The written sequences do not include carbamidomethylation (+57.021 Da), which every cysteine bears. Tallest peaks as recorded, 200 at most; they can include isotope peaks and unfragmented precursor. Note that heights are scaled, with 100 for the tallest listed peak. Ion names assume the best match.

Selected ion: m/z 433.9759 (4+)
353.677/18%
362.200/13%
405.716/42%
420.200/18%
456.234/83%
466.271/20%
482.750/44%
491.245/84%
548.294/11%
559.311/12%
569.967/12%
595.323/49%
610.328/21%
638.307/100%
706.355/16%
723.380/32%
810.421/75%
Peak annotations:
- 466.271: y3 +YKR
- 595.323: y4 +E
- 723.380: y5 +Q
- 362.200: y5++
- 810.421: y6 +S
- 405.716: y6++
- 456.234: y7++ +T
- 548.294: y9++ +LA
- 420.200: b5
- 491.245: b6 +A
- 638.307: b7 +F
- 706.355: y5-NH3
- 353.677: y5-NH3++
- 482.750: y8-H2O++
Peptide: GGPHAAFLATSQEYKR
P(correct): 99%
Competing matches: n/a
Modifications: none; Theoretical neutral mass: 1731.8693 Da; Explained intensity: 93%; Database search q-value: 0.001; Order taken from the database: G1-A5, L8-A9, Y14-R16

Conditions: The sample was taken from Arabidopsis thaliana. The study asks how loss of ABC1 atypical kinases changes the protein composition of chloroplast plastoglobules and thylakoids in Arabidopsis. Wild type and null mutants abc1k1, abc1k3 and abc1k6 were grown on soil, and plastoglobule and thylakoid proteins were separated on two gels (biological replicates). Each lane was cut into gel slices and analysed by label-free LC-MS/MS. Experimental condition: strain: Col-0; time: 2.5 weeks growth; medium: soil, 16 hour photoperiod. Digest: trypsin. For these measurements the instrument was Q Exactive.